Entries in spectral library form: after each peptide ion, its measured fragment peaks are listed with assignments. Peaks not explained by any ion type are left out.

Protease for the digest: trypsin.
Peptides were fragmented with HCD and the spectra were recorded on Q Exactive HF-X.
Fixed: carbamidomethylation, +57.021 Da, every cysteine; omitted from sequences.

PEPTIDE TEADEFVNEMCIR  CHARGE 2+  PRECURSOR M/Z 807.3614
102.057 5 E immonium
120.083 9 F immonium
159.079 4 int. AD-CO
175.121 24 y1
187.074 14 int. AD
203.105 65 a2
213.090 6 b2-H2O
231.100 100 b2
245.080 12 int. DE
277.122 6 int. EF
284.127 6 b3-H2O
288.207 8 y2
298.107 6 int. EAD-H2O
302.138 21 b3
316.118 19 int. EAD
392.149 8 int. DEF
399.157 9 b4-H2O
417.167 22 b4
431.211 4 y3-NH3
448.239 22 y3
463.187 9 int. ADEF
518.216 4 a5
528.200 15 b5-H2O
546.212 13 b5
562.254 4 y4-NH3
579.281 32 y4
675.270 9 b6-H2O
693.278 8 b6
708.326 21 y5
822.370 98 y6
904.422 4 y7-NH3
921.439 73 y7
1068.510 63 y8
1179.549 5 y9-H2O
1197.553 25 y9
1312.584 29 y10
1383.621 37 y11
Confidence: 0.99

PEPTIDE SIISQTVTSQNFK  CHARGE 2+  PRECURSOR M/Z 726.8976
120.082 9 F immonium
129.104 16 y1-H2O
130.088 9 y1-NH3
147.115 21 y1
173.131 73 a2
201.126 100 b2
314.211 23 b3
408.232 12 y3
511.294 12 b5-H2O
536.290 9 y4
623.322 25 y5
724.372 50 y6
823.442 32 y7
924.490 50 y8
1035.530 9 y9-NH3
1052.551 14 y9
1121.579 9 y10-H2O
1122.558 9 y10-NH3
1139.583 54 y10
1252.666 13 y11
Confidence: 0.99

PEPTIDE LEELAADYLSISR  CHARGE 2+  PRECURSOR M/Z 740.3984
102.057 13 E immonium
136.078 16 Y immonium
157.136 4 int. LA-CO
175.121 16 y1
185.131 9 int. LA
187.075 6 int. AD
215.142 68 a2
225.127 3 b2-H2O
241.086 4 int. EE-H2O
243.137 100 b2
258.112 4 int. AAD
259.096 14 int. EE
262.156 11 y2
296.165 6 int. ELA-H2O
314.176 11 int. ELA
344.187 4 a3
350.140 6 int. ADY
354.171 13 b3-H2O
372.181 70 b3
375.240 6 y3
443.218 12 int. EELA
457.270 5 a4
462.273 28 y4
485.270 9 b4
528.308 3 a5
556.307 5 b5
575.360 18 y5
738.425 38 y6
853.452 44 y7
924.490 81 y8
995.529 89 y9
1108.615 33 y10
1219.640 7 y11-H2O
1237.656 32 y11
Confidence: 0.99

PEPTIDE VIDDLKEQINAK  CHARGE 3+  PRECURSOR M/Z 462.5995
101.073 4 Q immonium
102.057 7 E immonium
129.104 90 y1-H2O
130.088 16 y1-NH3
147.115 31 y1
185.167 100 a2
201.126 8 y2-NH3
203.069 4 int. DD-CO
213.163 17 b2
218.153 17 y2
229.121 6 int. ID
231.064 9 int. DD
242.189 10 int. LK
258.113 4 int. EQ
315.171 8 y3-NH3
332.197 17 y3
344.150 19 int. IDD
407.233 4 y7-NH3^2
415.746 16 y7^2
445.287 9 y4
472.290 30 y8^2
529.803 15 y9^2
556.314 4 y5-NH3
578.314 8 y10-H2O^2
578.808 10 y10-NH3^2
587.317 66 y10^2
643.859 28 y11^2
684.374 8 y6-H2O
685.368 4 y6-NH3
702.388 47 y6
795.437 11 b7-H2O
813.456 4 y7-NH3
830.486 23 y7
943.564 4 y8
Confidence: 0.99